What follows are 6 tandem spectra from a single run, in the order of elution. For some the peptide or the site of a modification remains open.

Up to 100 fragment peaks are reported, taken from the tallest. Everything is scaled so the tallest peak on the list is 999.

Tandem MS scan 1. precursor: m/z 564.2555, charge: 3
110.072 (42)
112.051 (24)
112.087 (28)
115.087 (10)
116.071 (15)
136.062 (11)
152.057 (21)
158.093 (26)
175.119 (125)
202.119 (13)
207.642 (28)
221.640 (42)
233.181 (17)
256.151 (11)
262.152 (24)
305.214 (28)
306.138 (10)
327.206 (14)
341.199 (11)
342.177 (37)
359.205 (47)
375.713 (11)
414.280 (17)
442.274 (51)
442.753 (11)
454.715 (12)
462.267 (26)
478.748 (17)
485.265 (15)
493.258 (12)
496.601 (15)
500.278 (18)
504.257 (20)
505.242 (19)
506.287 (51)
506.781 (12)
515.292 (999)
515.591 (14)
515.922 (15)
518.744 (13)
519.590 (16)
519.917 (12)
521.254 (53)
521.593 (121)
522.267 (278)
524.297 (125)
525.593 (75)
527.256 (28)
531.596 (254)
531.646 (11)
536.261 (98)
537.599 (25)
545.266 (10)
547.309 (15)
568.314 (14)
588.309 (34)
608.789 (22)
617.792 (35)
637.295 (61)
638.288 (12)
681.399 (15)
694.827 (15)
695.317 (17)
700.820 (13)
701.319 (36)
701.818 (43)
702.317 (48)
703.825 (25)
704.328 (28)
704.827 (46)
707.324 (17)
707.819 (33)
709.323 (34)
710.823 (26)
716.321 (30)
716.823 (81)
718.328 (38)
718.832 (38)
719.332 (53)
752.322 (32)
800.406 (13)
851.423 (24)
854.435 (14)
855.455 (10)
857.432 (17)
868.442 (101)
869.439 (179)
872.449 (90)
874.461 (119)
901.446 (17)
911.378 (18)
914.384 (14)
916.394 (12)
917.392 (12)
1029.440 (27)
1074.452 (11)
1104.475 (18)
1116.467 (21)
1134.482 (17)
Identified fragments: 175.119 = y1 +R, 262.152 = y2 +S, 359.205 = y3 +P, 522.267 = y4 +Y, 637.295 = y5 +D, 752.322 = y6 +D, 454.715 = y7^2 +R, 442.274 = b1 +[+304.2071]-H, 221.640 = b1^2, 158.093 = y1-NH3, 342.177 = y3-NH3, 504.257 = y4-H2O, 505.242 = y4-NH3, 256.151 = b2-H3PO4^2, 478.748 = b6-H3PO4^2, 536.261 = b7-H3PO4^2, 617.792 = b8-H3PO4^2, 414.280 = a1, 531.596 = p-H3PO4^3, 110.072 = imm. H, 112.087 = imm. R-NH3, 305.214 = intact tag
Suggested sequence: [+304.2071]-HS[+79.9663]SSRDDYPSR (confidence 0.70) / [+304.2071]-HSS[+79.9663]SRDDYPSR (confidence 0.15) / [+304.2071]-HSSS[+79.9663]RDDYPSR (confidence 0.15)

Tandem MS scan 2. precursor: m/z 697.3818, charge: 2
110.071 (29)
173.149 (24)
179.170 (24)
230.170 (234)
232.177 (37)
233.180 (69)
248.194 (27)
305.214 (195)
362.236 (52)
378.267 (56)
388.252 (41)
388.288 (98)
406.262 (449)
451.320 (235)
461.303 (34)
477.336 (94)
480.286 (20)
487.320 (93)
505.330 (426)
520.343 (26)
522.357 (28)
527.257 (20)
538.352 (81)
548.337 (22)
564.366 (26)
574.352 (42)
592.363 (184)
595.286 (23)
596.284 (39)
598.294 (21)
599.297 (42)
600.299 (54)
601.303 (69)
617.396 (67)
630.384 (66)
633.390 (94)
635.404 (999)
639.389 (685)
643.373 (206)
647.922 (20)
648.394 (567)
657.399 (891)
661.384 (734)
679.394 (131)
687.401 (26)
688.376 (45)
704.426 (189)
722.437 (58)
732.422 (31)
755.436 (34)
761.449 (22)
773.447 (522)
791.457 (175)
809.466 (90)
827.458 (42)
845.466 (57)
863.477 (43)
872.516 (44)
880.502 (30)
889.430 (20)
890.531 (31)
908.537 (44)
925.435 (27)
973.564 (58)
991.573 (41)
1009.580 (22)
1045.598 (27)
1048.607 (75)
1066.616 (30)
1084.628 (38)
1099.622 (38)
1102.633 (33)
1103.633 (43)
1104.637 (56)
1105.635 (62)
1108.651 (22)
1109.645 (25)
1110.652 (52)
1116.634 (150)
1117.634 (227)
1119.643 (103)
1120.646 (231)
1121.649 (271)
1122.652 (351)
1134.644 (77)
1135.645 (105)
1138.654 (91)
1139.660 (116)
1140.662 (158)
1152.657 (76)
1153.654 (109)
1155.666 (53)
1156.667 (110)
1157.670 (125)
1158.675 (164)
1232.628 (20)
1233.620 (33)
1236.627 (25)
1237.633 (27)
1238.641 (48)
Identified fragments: 451.320 = y1 +K[+304.2071], 538.352 = y2 +S, 635.404 = y3 +P, 889.430 = y5 +SS[+79.9663], 406.262 = b1 +[+304.2071]-T, 505.330 = b2 +V, 592.363 = b3 +S, 520.343 = y2-H2O, 617.396 = y3-H2O, 704.426 = y4-H3PO4, 791.457 = y5-H3PO4, 890.531 = y6-H3PO4, 487.320 = b2-H2O, 574.352 = b3-H2O, 661.384 = b4-H3PO4, 845.466 = b6-H3PO4, 925.435 = b6-H2O, 378.267 = a1, 477.336 = a2, 564.366 = a3, 648.394 = p-H3PO4^2, 688.376 = p-H2O^2, 305.214 = intact tag
Suggested sequence: [+304.2071]-TVSS[+79.9663]PSK[+304.2071] (confidence 0.98)

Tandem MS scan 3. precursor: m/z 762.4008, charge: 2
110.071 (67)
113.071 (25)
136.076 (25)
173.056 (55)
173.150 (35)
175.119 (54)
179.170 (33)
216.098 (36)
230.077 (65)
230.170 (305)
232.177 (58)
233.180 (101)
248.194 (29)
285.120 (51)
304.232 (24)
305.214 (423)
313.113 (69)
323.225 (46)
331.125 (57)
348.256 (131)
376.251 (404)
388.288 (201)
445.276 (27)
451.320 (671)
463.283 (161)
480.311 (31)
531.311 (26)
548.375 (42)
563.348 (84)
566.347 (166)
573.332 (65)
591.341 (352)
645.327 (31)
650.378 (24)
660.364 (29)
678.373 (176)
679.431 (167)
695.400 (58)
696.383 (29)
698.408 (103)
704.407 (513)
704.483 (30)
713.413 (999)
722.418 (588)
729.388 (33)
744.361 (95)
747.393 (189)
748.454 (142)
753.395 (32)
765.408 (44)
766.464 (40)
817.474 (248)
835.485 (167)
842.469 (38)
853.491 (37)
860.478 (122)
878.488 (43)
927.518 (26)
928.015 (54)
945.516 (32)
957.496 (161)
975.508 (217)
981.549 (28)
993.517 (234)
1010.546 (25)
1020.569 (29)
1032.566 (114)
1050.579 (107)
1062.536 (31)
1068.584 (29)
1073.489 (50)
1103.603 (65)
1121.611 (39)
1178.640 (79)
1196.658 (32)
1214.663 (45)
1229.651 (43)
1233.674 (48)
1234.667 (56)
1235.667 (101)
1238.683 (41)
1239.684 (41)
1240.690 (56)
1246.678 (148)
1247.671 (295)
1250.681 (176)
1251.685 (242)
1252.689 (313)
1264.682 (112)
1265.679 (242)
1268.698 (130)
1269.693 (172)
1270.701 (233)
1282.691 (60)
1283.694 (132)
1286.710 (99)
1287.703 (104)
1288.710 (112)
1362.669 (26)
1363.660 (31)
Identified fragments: 451.320 = y1 +K[+304.2071], 566.347 = y2 +D, 679.431 = y3 +L, 376.251 = b1 +[+304.2071]-A, 463.283 = b2 +S, 591.341 = b3 +Q, 678.373 = b4 +S, 1073.489 = b7 +S[+79.9663]LD, 748.454 = y4-H3PO4, 835.485 = y5-H3PO4, 1050.579 = y7-H3PO4, 445.276 = b2-H2O, 573.332 = b3-H2O, 660.364 = b4-H2O, 747.393 = b5-H3PO4, 860.478 = b6-H3PO4, 975.508 = b7-H3PO4, 348.256 = a1, 563.348 = a3, 650.378 = a4, 713.413 = p-H3PO4^2, 753.395 = p-H2O^2, 305.214 = intact tag
Suggested sequence: [+304.2071]-ASQSS[+79.9663]LDK[+304.2071] (confidence 0.95)

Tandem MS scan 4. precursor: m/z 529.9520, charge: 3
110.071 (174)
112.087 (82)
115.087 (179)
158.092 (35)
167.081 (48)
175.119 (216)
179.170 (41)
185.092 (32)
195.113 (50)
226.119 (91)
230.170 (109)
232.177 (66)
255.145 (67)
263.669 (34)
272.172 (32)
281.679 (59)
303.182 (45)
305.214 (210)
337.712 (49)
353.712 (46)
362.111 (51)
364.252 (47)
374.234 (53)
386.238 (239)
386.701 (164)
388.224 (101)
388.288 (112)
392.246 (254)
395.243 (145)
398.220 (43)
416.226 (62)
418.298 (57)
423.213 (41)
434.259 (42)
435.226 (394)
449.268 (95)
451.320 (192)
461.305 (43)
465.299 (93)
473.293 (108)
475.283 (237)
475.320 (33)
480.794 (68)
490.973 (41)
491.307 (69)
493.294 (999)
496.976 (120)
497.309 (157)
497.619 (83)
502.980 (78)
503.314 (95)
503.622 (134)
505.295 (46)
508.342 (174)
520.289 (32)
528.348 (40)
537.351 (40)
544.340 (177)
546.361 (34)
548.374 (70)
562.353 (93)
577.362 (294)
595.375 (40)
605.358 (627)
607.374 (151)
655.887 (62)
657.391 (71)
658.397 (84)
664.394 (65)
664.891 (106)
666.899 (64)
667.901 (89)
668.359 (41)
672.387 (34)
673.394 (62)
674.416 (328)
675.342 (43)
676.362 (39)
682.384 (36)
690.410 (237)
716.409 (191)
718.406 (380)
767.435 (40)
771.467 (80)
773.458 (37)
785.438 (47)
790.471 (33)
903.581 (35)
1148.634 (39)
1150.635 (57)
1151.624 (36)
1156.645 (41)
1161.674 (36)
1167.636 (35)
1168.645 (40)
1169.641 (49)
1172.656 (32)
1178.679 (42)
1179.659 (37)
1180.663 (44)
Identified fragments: 451.320 = y1 +K[+304.2071], 508.342 = y2 +G, 675.342 = y3 +S[+79.9663], 386.701 = y4^2 +P, 435.226 = y5^2 +P, 392.246 = b1 +[+304.2071]-S, 493.294 = b2 +T, 718.406 = b4 +PQ, 577.362 = y3-H3PO4, 674.416 = y4-H3PO4, 337.712 = y4-H3PO4^2, 771.467 = y5-H3PO4, 386.238 = y5-H3PO4^2, 475.283 = b2-H2O, 364.252 = a1, 465.299 = a2, 562.353 = a3, 690.410 = a4, 362.111 = internal PPS[+79.9663], 305.214 = intact tag
Suggested sequence: [+304.2071]-STPQPPS[+79.9663]GK[+304.2071] isolated at M+1 (confidence 0.99)

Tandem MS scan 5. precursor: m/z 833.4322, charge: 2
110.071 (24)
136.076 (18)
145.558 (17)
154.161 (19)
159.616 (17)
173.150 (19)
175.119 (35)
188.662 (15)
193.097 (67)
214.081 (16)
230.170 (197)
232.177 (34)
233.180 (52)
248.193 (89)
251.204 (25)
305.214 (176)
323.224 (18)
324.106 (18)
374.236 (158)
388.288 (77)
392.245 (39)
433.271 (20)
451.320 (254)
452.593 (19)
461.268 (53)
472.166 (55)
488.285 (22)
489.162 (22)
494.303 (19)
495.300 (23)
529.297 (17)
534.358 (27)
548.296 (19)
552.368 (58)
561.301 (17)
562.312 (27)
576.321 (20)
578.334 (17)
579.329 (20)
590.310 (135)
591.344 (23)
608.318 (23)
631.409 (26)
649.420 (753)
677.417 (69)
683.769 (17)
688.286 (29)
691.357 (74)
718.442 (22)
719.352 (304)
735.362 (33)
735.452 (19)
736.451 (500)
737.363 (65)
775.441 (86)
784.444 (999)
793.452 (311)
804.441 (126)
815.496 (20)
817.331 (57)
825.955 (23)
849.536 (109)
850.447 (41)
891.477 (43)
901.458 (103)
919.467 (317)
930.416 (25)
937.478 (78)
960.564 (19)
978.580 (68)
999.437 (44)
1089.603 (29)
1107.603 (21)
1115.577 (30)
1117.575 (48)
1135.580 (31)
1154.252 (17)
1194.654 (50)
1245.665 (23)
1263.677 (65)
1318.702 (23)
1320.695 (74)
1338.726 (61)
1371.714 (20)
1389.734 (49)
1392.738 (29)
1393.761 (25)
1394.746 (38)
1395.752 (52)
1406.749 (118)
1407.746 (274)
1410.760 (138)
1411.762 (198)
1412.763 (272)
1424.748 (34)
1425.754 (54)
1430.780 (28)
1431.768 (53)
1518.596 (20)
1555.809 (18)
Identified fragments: 451.320 = y1 +K[+304.2071], 552.368 = y2 +T, 649.420 = y3 +P, 736.451 = y4 +S, 849.536 = y5 +I, 978.580 = y6 +E, 1194.654 = y8 +SE, 688.286 = b3 +[+304.2071]-S[+79.9663]SE, 817.331 = b4 +E, 930.416 = b5 +I, 534.358 = y2-H2O, 631.409 = y3-H2O, 718.442 = y4-H2O, 960.564 = y6-H2O, 1089.603 = y7-H2O, 461.268 = b2-H3PO4, 590.310 = b3-H3PO4, 719.352 = b4-H3PO4, 919.467 = b6-H3PO4, 999.437 = b6-H2O, 1117.575 = b8-H3PO4, 784.444 = p-H3PO4^2, 305.214 = intact tag
Suggested sequence: [+304.2071]-S[+79.9663]SEEISPTK[+304.2071] (confidence 0.70) / [+304.2071]-SS[+79.9663]EEISPTK[+304.2071] (confidence 0.25)

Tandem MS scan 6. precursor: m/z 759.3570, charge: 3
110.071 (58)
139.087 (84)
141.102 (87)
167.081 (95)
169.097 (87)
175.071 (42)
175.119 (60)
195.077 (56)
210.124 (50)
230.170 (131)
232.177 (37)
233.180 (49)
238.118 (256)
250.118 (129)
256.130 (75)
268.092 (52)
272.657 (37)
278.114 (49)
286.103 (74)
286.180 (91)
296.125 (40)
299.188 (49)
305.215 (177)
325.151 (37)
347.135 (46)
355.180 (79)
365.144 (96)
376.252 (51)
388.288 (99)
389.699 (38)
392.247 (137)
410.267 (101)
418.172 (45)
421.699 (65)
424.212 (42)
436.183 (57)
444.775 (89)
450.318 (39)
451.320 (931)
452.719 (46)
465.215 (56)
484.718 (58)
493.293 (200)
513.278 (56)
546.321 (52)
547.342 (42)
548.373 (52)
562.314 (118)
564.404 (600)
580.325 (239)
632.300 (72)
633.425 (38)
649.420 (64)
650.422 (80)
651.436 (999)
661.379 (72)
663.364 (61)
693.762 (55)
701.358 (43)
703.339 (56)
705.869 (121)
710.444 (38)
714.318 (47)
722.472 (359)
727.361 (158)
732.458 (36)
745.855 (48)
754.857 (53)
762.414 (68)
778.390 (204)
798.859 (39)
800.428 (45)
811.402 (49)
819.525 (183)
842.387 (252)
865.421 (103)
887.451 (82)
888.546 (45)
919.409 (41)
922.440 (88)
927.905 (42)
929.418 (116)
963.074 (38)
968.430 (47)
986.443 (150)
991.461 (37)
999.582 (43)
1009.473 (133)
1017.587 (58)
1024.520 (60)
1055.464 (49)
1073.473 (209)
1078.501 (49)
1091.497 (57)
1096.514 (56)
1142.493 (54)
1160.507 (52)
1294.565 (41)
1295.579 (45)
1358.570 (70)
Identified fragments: 451.320 = y1 +K[+304.2071], 564.404 = y2 +L, 651.436 = y3 +S, 722.472 = y4 +A, 819.525 = y5 +P, 410.267 = y5^2, 392.247 = b1 +[+304.2071]-S, 493.293 = b2 +T, 580.325 = b3 +S, 727.361 = b4 +M[+15.9949], 842.387 = b5 +D, 929.418 = b6 +S, 986.443 = b7 +G, 1073.473 = b8 +S, 1160.507 = b9 +S, 633.425 = y3-H2O, 888.546 = y6-H3PO4, 444.775 = y6-H3PO4^2, 1017.587 = y7-H3PO4, 562.314 = b3-H2O, 663.364 = b4-CH4SO, 778.390 = b5-CH4SO, 865.421 = b6-CH4SO, 922.440 = b7-CH4SO, 968.430 = b7-H2O, 1009.473 = b8-CH4SO, 1055.464 = b8-H2O, 1096.514 = b9-CH4SO, 1142.493 = b9-H2O, 1358.570 = b11-H3PO4, 141.102 = internal PA-CO, 169.097 = internal PA, 175.071 = internal SS, 238.118 = internal PAS-H2O, 256.130 = internal PAS, 305.215 = intact tag
Suggested sequence: [+304.2071]-STSM[+15.9949]DSGSSES[+79.9663]PASLK[+304.2071] isolated at M+1 (confidence 0.99)

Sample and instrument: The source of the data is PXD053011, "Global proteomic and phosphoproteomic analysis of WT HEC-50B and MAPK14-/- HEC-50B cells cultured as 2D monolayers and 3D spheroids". The biological material was derived from Homo sapiens. The sample: strain: HEC-50B; material: cells; time: 12 days culture; extract: phosphopeptides (Fe-NTA enrichment); mixed conditions: wild type and MAPK14 knockout, 2D monolayer and 3D spheroid; fraction: 1. The digesting enzyme was trypsin. Data were collected with HCD fragmentation on Orbitrap Exploris 480.